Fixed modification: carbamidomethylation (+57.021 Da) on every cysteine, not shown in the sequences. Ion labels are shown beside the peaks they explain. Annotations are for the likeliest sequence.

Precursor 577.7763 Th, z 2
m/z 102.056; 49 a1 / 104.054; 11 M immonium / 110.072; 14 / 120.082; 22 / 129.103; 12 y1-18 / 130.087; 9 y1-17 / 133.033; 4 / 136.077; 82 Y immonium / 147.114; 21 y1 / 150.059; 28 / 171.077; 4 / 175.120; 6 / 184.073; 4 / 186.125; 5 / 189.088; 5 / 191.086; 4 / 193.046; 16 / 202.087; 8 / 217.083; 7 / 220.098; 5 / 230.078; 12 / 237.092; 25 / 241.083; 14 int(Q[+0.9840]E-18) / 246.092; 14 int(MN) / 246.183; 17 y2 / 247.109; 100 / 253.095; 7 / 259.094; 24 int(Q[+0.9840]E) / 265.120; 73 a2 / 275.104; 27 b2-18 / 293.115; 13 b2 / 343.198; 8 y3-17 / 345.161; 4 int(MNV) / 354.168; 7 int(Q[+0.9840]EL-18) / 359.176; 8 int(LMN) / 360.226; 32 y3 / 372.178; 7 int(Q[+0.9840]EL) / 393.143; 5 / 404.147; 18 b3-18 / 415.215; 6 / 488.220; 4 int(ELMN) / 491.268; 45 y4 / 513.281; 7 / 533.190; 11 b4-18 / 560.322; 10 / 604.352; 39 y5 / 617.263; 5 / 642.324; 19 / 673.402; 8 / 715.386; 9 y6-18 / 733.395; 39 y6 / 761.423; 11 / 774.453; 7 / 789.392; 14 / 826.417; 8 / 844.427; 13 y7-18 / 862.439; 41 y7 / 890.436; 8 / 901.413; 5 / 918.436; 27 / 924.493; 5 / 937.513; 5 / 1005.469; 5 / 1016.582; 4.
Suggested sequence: EYQ[+0.9840]ELMNVK (confident)
Chemical formula: C50H79N11O18S; Precursor error: +4.8 ppm; Backbone bonds with an ion: 7 of 8; Observed mass: 1153.538 Da; Order not fixed by the main ion series: E1-Y2

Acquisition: Sample from Homo sapiens. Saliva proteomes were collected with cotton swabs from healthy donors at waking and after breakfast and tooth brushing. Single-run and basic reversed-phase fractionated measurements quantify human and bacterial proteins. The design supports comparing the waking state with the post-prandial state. Sample details: material: saliva; clinical group: healthy. Protease used: trypsin. Ions fragmented via HCD.